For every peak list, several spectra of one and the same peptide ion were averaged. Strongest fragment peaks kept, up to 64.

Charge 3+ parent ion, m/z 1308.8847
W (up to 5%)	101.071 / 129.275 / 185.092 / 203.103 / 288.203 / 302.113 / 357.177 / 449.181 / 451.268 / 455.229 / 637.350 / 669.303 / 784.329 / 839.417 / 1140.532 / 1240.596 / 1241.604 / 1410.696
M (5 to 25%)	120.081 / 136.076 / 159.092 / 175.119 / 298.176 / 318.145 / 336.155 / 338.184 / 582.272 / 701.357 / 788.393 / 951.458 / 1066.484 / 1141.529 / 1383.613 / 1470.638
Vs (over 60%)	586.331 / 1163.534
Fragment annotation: 175.119 -> y1, 288.203 -> y2, 586.331 -> y5, 701.357 -> y6, 788.393 -> y7, 951.458 -> y8, 1066.484 -> y9, 1163.534 -> y10, 582.272 -> y10++, 1383.613 -> y12, 1470.638 -> y13, 336.155 -> b3, 669.303 -> b5, 784.329 -> b6, 318.145 -> b3-H2O, 185.092 -> internal-PS, 302.113 -> internal-WD, 449.181 -> internal-FWD, 101.071 -> imm. Q, 120.081 -> imm. F, 136.076 -> imm. Y, 159.092 -> imm. W
Top candidate: TSFFWDMGTVWDTNWDSSQYSGYPDYSDPSNIR (confidence 90%)
Formula: C177H234N42O59S | Calculated mass: 3923.6322 Da | Intensity explained: 85% | From protein: Outer membrane protein assembly factor BamA (bamA, P0A940) | Location: 735-767 | Protein's organism: Escherichia coli | Order not shown by the fragments: T1-F3, F4-W5, M7-Y20, G22-Y23, P29-N31

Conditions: Source organism: Escherichia coli. Peptide fragmentation: HCD.